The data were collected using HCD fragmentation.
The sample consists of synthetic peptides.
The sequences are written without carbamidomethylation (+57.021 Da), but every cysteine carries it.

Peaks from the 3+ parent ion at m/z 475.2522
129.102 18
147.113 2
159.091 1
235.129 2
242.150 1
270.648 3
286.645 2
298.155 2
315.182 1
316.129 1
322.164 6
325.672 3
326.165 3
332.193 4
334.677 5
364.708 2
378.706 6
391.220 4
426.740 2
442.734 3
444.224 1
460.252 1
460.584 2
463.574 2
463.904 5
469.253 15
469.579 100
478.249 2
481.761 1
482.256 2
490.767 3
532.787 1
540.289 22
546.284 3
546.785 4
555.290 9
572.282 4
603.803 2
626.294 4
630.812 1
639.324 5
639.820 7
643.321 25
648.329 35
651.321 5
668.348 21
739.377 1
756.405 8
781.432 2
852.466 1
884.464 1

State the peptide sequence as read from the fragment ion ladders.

Converting the precursor at m/z 475.2522 (3+) to neutral mass gives 1422.735 Da.

y series from the C-terminal end, starting value H2O + H+ (19.018):
y1 147.113: +128.095 = K
y3 332.193: +185.080 = tentatively A + N, or G + Q, order unknown
y4 469.253: +137.060 = H
y5 540.289: +71.036 = A
y6 668.348: +128.059 = Q
y7 781.432: +113.084 = L/I
y8 852.466: +71.034 = A
Taking the last y ion from MH+ leaves 571.28 = an unassigned stretch

b series read N-terminus first; origin at a proton (1.007):
b2 315.182: +314.175 = tentatively K + W, order unknown
b3 444.224: +129.042 = E
b4 572.282: +128.058 = Q
b5 643.321: +71.039 = A
b6 756.405: +113.084 = L/I
b7 884.464: +128.059 = Q

These steps get as far as {314.175}EQALQAH{185.080}K, leaving the gaps open. L is written for L/I.

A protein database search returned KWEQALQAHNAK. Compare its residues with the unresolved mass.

314.175 Da is KW, whose residues add up to 314.174.
185.080 Da is NA, whose residues add up to 185.080.
Total: 1422.737 Da calculated, 1422.735 Da from the precursor.

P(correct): 99%
Peaks accounted for:
129.102 y1-H2O
147.113 y1
159.091 imm. W
235.129 y4 2+
242.150 int LQ
270.648 y5 2+
286.645 b4 2+
298.155 b2-NH3
315.182 b2
316.129 int WE
322.164 b5 2+
326.165 y6-NH3 2+
332.193 y3
334.677 y6 2+
378.706 b6 2+
391.220 y7 2+
426.740 y8 2+
442.734 b7 2+
444.224 b3
469.253 y4
469.579 parent-NH3 3+
478.249 b8 2+
482.256 y9-NH3 2+
490.767 y9 2+
540.289 y5
546.284 y10-H2O 2+
546.785 b9 2+
555.290 y10 2+
572.282 b4
603.803 b10 2+
626.294 b5-NH3
630.812 b11-NH3 2+
639.324 b11 2+
639.820 y11-NH3 2+
643.321 b5
648.329 y11 2+
651.321 y6-NH3
668.348 y6
739.377 b6-NH3
756.405 b6
781.432 y7
852.466 y8
884.464 b7